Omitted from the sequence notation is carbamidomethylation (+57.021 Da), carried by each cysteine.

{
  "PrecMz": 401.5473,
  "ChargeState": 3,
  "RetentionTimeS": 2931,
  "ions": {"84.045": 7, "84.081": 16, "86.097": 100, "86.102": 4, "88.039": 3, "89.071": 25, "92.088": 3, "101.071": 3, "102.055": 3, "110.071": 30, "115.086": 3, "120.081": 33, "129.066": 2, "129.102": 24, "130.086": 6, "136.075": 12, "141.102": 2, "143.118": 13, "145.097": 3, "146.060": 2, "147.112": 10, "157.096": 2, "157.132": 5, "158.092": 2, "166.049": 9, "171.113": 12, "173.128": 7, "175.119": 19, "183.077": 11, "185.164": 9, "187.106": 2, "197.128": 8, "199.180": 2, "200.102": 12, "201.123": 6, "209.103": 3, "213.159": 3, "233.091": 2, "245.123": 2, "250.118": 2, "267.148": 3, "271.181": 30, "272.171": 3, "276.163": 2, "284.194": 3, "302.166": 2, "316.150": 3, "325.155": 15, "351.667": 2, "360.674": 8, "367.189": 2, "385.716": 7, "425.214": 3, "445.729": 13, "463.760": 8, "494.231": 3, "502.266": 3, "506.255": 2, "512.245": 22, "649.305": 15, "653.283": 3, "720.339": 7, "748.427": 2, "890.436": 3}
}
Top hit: AQLGLAHSYSR (secure)
PTMs: none; Chemical formula: C52H83N17O16; Calculated monoisotopic mass: 1201.6204 Da; Precursor error: -0.2 ppm; Intensity explained: 55%; Cleavages seen: 7 of 10; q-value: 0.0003; Precursor neutral mass: 1201.620 Da; Residues the ladder does not order: A1-Q2, G4-L5, Y9-S10
Ion assignments: 84.045 [Imm-Q-NH3], 86.097 [Imm-L/I], 101.071 [Imm-Q], 110.071 [Imm-H], 136.075 [Imm-Y], 143.118 [internal LG-CO], 158.092 [y1-NH3], 171.113 [internal LG], 175.119 [y1], 183.077 [b2-NH3], 200.102 [b2], 209.103 [internal AH], 245.123 [y2-NH3], 284.194 [internal LGL], 316.150 [y5-H2O(2+)], 325.155 [y5(2+)], 351.667 [y6-H2O(2+)], 360.674 [y6(2+)], 425.214 [y3], 445.729 [y8(2+)], 494.231 [y4-H2O], 502.266 [y9(2+)], 512.245 [y4], 649.305 [y5], 720.339 [y6], 890.436 [y8]

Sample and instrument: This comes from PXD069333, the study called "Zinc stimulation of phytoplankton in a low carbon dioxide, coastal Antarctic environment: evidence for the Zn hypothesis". Sample details: organism: marine phytoplankton community (marine metagenome); material: seawater particulate biomass on GFF filter; setting: coastal Antarctic surface ocean, shipboard incubation; treatment: iron + zinc. The digestion used trypsin. Spectra from Orbitrap Fusion.